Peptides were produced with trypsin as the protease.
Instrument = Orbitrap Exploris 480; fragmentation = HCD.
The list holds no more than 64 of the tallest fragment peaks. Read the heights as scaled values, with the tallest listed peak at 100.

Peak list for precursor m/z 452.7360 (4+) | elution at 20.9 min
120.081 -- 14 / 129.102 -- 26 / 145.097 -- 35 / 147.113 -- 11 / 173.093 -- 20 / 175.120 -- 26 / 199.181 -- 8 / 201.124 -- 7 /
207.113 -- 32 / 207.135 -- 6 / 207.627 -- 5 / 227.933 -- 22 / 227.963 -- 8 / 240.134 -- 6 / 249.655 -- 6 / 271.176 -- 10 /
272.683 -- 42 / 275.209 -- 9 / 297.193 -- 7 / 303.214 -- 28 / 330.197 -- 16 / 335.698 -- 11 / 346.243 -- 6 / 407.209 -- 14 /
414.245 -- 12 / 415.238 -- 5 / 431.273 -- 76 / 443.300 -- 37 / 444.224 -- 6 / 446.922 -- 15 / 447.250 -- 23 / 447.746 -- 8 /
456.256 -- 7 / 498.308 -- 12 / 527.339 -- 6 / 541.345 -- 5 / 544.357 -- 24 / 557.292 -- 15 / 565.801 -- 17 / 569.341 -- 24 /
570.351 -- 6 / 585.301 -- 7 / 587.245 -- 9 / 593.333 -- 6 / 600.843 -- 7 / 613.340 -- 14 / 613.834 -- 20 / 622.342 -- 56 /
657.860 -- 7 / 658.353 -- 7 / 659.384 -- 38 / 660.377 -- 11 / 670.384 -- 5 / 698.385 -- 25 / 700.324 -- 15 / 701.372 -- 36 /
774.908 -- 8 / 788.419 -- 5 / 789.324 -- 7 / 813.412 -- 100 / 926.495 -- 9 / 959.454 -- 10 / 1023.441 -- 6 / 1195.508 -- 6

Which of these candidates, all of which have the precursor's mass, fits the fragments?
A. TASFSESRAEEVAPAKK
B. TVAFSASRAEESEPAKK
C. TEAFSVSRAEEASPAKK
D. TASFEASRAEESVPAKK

Answer A: TASFSESRAEEVAPAKK.

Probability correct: 0.99
Identified fragments: 120.081 is F immonium; 129.102 is y1-H2O; 145.097 is a2; 147.113 is y1; 173.093 is b2; 275.209 is y2; 346.243 is y3; 443.300 is y4; 593.333 is y11 2+; 657.860 is y12 2+; 701.372 is y13 2+; 774.908 is y14 2+
Likely co-fragmented peptide: LLRDAEDLQKR/3 at m/z 452.93, with 175.120 is y1; 303.214 is y2; 431.273 is y3; 498.308 is b4; 544.357 is y4; 569.341 is b5; 659.384 is y5; 698.385 is b6; 813.412 is b7; 926.495 is b8